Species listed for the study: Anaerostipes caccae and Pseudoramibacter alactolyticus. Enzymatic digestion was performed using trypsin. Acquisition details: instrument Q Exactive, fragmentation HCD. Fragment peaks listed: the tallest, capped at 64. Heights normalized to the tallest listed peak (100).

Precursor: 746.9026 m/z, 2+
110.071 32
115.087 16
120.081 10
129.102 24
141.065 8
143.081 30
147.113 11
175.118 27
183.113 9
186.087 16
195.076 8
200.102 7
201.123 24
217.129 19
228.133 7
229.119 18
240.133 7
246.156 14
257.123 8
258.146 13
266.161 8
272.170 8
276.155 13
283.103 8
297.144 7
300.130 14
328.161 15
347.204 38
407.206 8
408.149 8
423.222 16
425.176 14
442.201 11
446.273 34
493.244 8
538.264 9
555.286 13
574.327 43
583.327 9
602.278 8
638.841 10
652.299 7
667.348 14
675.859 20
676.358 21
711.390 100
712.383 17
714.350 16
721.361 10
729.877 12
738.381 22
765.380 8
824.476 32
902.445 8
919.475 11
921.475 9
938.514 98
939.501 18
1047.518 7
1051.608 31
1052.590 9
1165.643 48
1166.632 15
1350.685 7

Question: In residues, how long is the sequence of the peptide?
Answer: It contains 14 residues.

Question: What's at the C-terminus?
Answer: That is arginine (R).

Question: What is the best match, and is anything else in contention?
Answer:
  AAGQNLNLHQVTAR (99%)

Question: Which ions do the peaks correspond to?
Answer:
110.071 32 imm(H)
115.087 16 a2
120.081 10 none
129.102 24 none
141.065 8 none
143.081 30 b2
147.113 11 none
175.118 27 y1
183.113 9 int VT-H2O
186.087 16 int GQ
195.076 8 none
200.102 7 b3
201.123 24 int VT
217.129 19 none
228.133 7 int NL
229.119 18 none
240.133 7 none
246.156 14 y2
257.123 8 int AGQ
258.146 13 none
266.161 8 none
272.170 8 none
276.155 13 none
283.103 8 none
297.144 7 none
300.130 14 int GQN
328.161 15 b4
347.204 38 y3
407.206 8 none
408.149 8 none
423.222 16 none
425.176 14 b5-NH3
442.201 11 b5
446.273 34 y4
493.244 8 none
538.264 9 b6-NH3
555.286 13 b6
574.327 43 y5
583.327 9 y10^2
602.278 8 none
638.841 10 y11-NH3^2
652.299 7 b7-NH3
667.348 14 y12-NH3^2
675.859 20 y12^2
676.358 21 y12^2+i
711.390 100 y6
712.383 17 none
714.350 16 none
721.361 10 none
729.877 12 none
738.381 22 precursor-NH3^2
765.380 8 b8-NH3
824.476 32 y7
902.445 8 b9-NH3
919.475 11 b9
921.475 9 y8-NH3
938.514 98 y8
939.501 18 none
1047.518 7 b10
1051.608 31 y9
1052.590 9 none
1165.643 48 y10
1166.632 15 none
1350.685 7 none

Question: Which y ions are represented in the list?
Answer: y1, y2, y3, y4, y5, y6, y7, y8, y9, y10 and y12.

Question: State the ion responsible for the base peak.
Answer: The signal at m/z 711.390 is annotated y6: the last 6 residues (HQVTAR), charge 1+.

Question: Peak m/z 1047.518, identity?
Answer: At m/z 1047.518: b10, corresponding to the first 10 residues (AAGQNLNLHQ), charge 1+.